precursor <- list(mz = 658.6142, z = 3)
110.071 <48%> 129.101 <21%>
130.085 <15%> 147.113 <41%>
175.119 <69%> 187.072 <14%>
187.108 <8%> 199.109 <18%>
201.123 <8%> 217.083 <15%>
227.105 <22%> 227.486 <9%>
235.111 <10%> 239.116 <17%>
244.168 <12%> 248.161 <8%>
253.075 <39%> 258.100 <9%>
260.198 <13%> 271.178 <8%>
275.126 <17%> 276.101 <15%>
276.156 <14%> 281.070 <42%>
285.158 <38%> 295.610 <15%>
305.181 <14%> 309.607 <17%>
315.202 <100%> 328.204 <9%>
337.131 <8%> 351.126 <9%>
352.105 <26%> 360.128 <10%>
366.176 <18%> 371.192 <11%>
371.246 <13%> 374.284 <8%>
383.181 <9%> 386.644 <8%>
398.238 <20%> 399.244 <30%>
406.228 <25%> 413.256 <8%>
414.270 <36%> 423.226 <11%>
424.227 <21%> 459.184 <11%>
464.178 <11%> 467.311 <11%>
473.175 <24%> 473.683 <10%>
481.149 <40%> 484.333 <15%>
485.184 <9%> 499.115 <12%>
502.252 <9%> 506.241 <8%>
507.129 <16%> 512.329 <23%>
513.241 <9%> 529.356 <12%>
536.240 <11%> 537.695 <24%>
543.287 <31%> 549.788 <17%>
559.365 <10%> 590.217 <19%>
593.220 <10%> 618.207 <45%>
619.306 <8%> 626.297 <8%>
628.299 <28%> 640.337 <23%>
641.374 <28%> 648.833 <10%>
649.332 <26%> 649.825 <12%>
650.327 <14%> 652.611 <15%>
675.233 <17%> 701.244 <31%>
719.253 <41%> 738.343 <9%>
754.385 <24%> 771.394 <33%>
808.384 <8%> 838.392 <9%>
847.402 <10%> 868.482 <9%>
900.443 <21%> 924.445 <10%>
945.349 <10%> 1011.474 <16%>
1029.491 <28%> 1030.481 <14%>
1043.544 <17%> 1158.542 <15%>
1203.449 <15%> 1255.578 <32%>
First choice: C[Pyro-carbamidomethyl]HAEHTPEEEIDHTGTK - 75% / none of these - 25%
Neutral mass: 1972.821 Da
Matched peaks: 110.071 is immonium H, 129.101 is y1-18, 130.085 is y1-17, 147.113 is y1, 199.109 is internal TP, 248.161 is y2, 253.075 is a2, 281.070 is b2, 305.181 is y3, 309.607 is b5^2, 351.126 is b6-18^2, 352.105 is b3, 360.128 is b6^2, 366.176 is internal IDH, 406.228 is y4, 464.178 is b8-18^2, 473.175 is b8^2, 481.149 is b4, 485.184 is internal PEEE, 506.241 is y9-18^2, 537.695 is b9^2, 543.287 is y5, 590.217 is a5, 593.220 is b10-18^2, 618.207 is b5, 628.299 is y11^2, 652.611 is parent-18^3, 701.244 is b6-18, 719.253 is b6, 738.343 is y13-18^2, 754.385 is y7-17, 771.394 is y7, 838.392 is y15-18^2, 847.402 is y15^2, 900.443 is y8, 945.349 is b8, 1011.474 is y9-18, 1029.491 is y9, 1158.542 is y10, 1203.449 is b10, 1255.578 is y11

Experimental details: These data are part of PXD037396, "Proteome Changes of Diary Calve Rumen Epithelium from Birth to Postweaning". Origin (species): Bos taurus. Protease: trypsin. The instrument in this experiment was Q Exactive HF; ions were fragmented by HCD.